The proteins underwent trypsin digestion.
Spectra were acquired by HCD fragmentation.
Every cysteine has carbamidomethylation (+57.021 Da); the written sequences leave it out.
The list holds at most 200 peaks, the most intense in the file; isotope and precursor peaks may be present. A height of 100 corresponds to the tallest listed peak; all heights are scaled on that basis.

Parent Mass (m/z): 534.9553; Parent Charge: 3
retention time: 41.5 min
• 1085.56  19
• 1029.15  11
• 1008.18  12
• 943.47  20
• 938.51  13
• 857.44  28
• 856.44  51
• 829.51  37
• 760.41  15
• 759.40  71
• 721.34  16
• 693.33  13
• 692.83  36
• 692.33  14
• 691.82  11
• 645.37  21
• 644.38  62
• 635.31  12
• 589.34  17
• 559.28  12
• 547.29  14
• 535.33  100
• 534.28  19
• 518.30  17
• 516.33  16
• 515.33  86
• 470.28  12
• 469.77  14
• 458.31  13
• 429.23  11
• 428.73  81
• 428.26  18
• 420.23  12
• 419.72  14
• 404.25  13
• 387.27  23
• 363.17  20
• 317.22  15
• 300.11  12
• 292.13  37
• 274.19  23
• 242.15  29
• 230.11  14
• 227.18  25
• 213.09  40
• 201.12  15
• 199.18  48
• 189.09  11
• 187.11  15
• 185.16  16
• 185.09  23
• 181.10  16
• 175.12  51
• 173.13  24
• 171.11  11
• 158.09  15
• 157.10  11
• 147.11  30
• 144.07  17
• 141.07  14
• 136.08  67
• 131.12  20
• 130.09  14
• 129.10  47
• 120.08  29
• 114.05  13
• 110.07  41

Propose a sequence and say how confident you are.
- IIYQAASPDEGALVR (near certain, 99%)

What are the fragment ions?
136.08: Y immonium
157.10: internal-SP-CO
158.09: y1-NH3
175.12: y1
185.09: internal-SP
199.18: a2
213.09: internal-PD
227.18: b2
230.11: internal-AAS
242.15: internal-GAL
274.19: y2
292.13: internal-YQ
363.17: internal-YQA
387.27: y3
419.72: y8-H2O²⁺
420.23: y8-H2O²⁺ isotope
428.73: y8²⁺
458.31: y4
515.33: y5
516.33: y5 isotope
518.30: b4
589.34: b5
644.38: y6
645.37: y6 isotope
759.40: y7
760.41: y7 isotope
856.44: y8
857.44: y8 isotope
943.47: y9
1085.56: y11